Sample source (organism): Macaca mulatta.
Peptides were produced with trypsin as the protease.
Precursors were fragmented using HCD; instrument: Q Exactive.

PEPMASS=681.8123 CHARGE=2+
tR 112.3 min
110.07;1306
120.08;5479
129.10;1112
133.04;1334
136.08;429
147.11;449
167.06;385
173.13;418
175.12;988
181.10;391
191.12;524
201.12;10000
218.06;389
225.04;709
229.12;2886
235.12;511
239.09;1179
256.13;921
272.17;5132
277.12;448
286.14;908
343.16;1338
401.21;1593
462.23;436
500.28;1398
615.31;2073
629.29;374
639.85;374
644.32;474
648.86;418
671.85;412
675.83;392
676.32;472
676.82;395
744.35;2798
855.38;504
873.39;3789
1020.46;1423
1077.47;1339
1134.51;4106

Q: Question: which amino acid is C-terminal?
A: Arginine, i.e. R.

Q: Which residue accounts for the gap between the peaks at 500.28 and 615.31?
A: The match is aspartate (D): gap 115.03, residue mass 115.03.

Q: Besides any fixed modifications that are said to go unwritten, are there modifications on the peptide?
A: No, there is none to report.

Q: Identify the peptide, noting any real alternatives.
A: DLGGFEEDVEPR, 0.99

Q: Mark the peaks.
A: 201.12 [a2] | 120.08 [Imm-F] | 272.17 [y2] | 1134.51 [y10] | 873.39 [y7] | 229.12 [b2] | 744.35 [y6] | 615.31 [y5] | 401.21 [y3] | 1020.46 [y8] | 500.28 [y4] | 343.16 [b4] | 175.12 [y1] | 286.14 [b3] | 855.38 [y7-H2O] | 277.12 [int FE]

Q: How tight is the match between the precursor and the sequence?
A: With a calculated m/z of 681.8122, the error comes to +0.1 ppm.

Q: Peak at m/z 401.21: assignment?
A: The ion observed at m/z 401.21 is y3. It represents the last 3 residues (EPR), charge 1+.

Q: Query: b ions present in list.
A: b2, b3 and b4.